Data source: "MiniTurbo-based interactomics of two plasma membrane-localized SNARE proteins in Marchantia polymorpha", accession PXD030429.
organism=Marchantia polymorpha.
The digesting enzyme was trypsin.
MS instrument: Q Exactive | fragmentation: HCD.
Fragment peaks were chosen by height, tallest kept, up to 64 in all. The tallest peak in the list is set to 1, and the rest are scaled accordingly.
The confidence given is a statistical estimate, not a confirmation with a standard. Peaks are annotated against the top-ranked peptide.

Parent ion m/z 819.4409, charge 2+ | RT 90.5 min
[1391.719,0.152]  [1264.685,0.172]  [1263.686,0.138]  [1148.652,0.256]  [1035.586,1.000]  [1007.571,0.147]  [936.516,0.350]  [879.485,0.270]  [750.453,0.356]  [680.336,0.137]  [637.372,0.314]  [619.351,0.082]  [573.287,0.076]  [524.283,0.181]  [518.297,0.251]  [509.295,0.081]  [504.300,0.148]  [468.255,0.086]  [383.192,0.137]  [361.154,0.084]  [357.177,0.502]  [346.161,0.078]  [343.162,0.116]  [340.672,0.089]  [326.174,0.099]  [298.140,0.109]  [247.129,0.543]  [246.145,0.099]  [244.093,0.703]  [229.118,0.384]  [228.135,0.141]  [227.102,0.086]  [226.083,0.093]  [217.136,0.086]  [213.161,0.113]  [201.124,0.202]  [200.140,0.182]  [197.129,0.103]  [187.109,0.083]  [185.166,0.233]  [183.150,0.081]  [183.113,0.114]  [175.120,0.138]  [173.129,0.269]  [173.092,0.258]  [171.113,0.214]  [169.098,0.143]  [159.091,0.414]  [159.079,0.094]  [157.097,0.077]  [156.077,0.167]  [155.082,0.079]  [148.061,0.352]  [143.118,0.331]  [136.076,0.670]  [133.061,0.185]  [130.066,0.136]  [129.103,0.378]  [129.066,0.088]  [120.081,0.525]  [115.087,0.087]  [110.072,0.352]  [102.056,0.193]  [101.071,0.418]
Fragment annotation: y1 = 148.06, y2 = 247.13, b2 = 201.12, b5 = 524.28, b6 = 637.37, b7 = 750.45, b8 = 879.49, b9 = 936.52, b10 = 1035.59, b10++ = 518.30, b12 = 1263.69, y2-H2O = 229.12, y3-H2O = 357.18, b2-H2O = 183.11, b6-H2O = 619.35, b10-H2O++ = 509.30, a2 = 173.13, internal-GV-CO = 129.10, internal-GV = 157.10, internal-SV-H2O = 169.10, internal-VI-CO = 185.17, internal-SV = 187.11, internal-QV-CO = 200.14, internal-VI = 213.16, internal-QV = 228.14, internal-DQ = 244.09, internal-DQV = 343.16, imm(Q) = 101.07, imm(E) = 102.06, imm(H) = 110.07, b12 M+1 = 1264.69
Rank 1: SLSVHLIEGVIDQVE, 99%
Modifications: none | Theoretical neutral mass: 1636.8672 Da | Precursor mass error: +0.0 ppm | Share of listed intensity explained: 61% | Backbone bonds with an ion: 10 of 14 | Taxon: Marchantia polymorpha | Measured neutral mass: 1636.867 Da | Specificity: one end was not made by the enzyme | Order not fixed by the main ion series: S1-L2, S3-H5, I11-D12